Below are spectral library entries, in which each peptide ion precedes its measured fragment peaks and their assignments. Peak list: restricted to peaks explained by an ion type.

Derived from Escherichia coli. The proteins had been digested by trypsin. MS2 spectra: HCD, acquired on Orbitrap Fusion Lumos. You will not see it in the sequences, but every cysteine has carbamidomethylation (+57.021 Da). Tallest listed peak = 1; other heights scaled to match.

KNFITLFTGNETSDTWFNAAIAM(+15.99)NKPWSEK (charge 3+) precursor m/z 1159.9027
159.092   0.224 [W immonium], 243.146   0.122 [b2], 262.119   0.174 [NF internal], 363.189   0.151 [y3], 475.305   0.125 [a4], 486.272   0.133 [b4-NH3], 503.299   0.390 [b4], 604.347   0.223 [b5]
610.313   0.120 [y10 2+], 646.322   0.901 [y5], 717.432   0.470 [b6], 738.373   0.138 [y13 2+], 774.416   0.135 [y6], 835.411   0.124 [b15 2+], 864.500   0.389 [b7], 888.460   0.225 [y7]
955.468   0.251 [y16 2+], 965.548   0.287 [b8], 1035.496   0.196 [y8], 1042.533   0.346 [y9-CH4SO], 1056.503   0.111 [y18 2+], 1094.523   0.292 [b19 2+], 1106.533   1.000 [y9], 1138.568   0.768 [precursor-CH4SO 3+]
1153.897   0.420 [precursor-H2O 3+], 1155.618   0.136 [y10-CH4SO], 1186.588   0.110 [b21 2+], 1219.617   0.343 [y10], 1226.653   0.125 [y11-CH4SO], 1257.078   0.438 [y22 2+], 1275.601   0.132 [y23-CH4SO 2+], 1290.656   0.423 [y11]
1307.602   0.467 [y23 2+], 1349.138   0.115 [y24-CH4SO 2+], 1361.691   0.181 [y12], 1366.705   0.116 [b12], 1381.136   0.540 [y24 2+], 1411.736   0.145 [y13-CH4SO], 1437.681   0.250 [y25 2+], 1456.203   0.133 [b26-H2O 2+]
1475.736   0.275 [y13], 1488.203   0.509 [y26 2+], 1568.764   0.112 [b14], 1618.277   0.151 [y28 2+], 1622.805   0.258 [y14], 1666.797   0.149 [y29-NH3 2+], 1669.808   0.186 [b15]
ID confidence: 99%